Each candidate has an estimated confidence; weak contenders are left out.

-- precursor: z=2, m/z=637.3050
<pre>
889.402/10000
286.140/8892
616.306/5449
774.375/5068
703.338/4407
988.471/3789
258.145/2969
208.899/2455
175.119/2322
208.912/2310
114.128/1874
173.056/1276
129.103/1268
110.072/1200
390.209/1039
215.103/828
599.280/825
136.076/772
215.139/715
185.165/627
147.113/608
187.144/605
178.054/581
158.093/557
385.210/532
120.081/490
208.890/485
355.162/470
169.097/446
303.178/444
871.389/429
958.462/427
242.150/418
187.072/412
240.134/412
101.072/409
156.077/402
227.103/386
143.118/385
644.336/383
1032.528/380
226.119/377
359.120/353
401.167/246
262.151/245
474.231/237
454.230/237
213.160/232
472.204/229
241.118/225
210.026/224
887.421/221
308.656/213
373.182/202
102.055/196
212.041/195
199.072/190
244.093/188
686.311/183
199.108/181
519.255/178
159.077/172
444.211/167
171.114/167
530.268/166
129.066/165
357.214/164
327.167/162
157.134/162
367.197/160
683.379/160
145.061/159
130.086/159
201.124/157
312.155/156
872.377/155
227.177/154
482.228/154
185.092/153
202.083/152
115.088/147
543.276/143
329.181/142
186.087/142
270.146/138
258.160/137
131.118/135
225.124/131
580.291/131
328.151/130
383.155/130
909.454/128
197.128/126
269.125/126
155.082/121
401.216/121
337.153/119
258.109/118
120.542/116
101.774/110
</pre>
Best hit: DGLVDASPESQR (99%)
PTMs: none | Formula: C51H84N16O22 | Mass error: +0.7 ppm | Share of listed intensity explained: 69% | Bonds covered: 10 of 11 | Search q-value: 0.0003 | Protein match: Uncharacterized protein (BOX15_Mlig009298g1, A0A267FNM4) | Measured neutral mass: 1272.595 Da | Order not shown by the fragments: D1-G2
Ions assigned: {"101.072": "immonium Q", "102.055": "immonium E", "143.118": "internal GL-CO", "145.061": "a2+", "158.093": "y1-NH3+", "159.077": "internal AS", "171.114": "internal GL", "173.056": "b2+", "175.119": "y1+", "185.092": "internal SP", "185.165": "internal LV-CO", "187.072": "internal DA", "199.108": "internal PE-CO", "213.160": "internal LV", "215.103": "internal VD", "227.103": "internal PE", "258.145": "a3+", "286.140": "b3+", "303.178": "y2+", "357.214": "a4+", "367.197": "b4-H2O+", "373.182": "y3-NH3+", "385.210": "b4+", "390.209": "y3+", "401.167": "internal SPES", "482.228": "b5-H2O+", "519.255": "y4+", "599.280": "y5-NH3+", "616.306": "y5+", "686.311": "y6-NH3+", "703.338": "y6+", "774.375": "y7+", "871.389": "y8-H2O+", "872.377": "y8-NH3+", "889.402": "y8+", "988.471": "y9+"}

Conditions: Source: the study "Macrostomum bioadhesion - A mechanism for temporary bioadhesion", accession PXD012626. The sample derives from Macrostomum lignano. Sample conditions: strain: DV1; material: tail tissue; extract: deglycosylated. Digestion: trypsin. Instrument: Q Exactive, HCD.